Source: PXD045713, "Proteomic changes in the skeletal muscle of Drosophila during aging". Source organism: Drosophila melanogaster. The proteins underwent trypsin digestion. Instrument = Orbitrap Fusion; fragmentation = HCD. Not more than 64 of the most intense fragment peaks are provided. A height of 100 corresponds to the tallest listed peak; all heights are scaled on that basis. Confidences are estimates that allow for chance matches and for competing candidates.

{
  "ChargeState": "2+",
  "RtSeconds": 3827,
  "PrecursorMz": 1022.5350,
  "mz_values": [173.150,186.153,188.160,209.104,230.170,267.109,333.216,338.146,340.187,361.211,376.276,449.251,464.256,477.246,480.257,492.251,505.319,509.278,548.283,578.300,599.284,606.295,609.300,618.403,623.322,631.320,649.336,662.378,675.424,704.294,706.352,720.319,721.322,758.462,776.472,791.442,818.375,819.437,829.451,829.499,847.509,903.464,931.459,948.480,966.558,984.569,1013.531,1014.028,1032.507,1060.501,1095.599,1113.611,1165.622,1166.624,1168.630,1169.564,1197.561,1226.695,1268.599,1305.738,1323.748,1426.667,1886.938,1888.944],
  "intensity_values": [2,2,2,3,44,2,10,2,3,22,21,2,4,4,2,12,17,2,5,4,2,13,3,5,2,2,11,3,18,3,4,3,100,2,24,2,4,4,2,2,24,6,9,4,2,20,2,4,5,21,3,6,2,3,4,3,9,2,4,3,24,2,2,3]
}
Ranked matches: {"[TMT6plex]-MMNDPLEHATGIEK[TMT6plex]": 0.99}
Formula: C82[13C]8H148N20[15N]2O27S2 | Theoretical neutral mass: 2043.0535 Da | Cleavages seen: 13 of 13 | Protein: RH49324p (COX5B, Q86NN8) | Residues: 62-75 | Species: Drosophila melanogaster | Precursor neutral mass: 2043.055 Da
What each peak is:
376.276  y1
505.319  y2
618.403  y3
675.424  y4
776.472  y5
847.509  y6
984.569  y7
1113.611  y8
1226.695  y9
1323.748  y10
662.378  y10²⁺
361.211  b1
492.251  b2
606.295  b3
721.322  b4
818.375  b5
931.459  b6
1060.501  b7
1197.561  b8
599.284  b8²⁺
1268.599  b9
1426.667  b11
758.462  y5-H2O
829.499  y6-H2O
966.558  y7-H2O
1095.599  y8-H2O
1305.738  y10-H2O
704.294  b4-NH3
333.216  a1
464.256  a2
578.300  a3
903.464  a6
1032.507  a7
1169.564  a8
1013.531  precursor-H2O²⁺
1014.028  precursor-NH3²⁺
209.104  internal HA
267.109  internal EH
338.146  internal EHA
340.187  internal PLE
477.246  internal PLEH
548.283  internal PLEHA
230.170  cleaved tag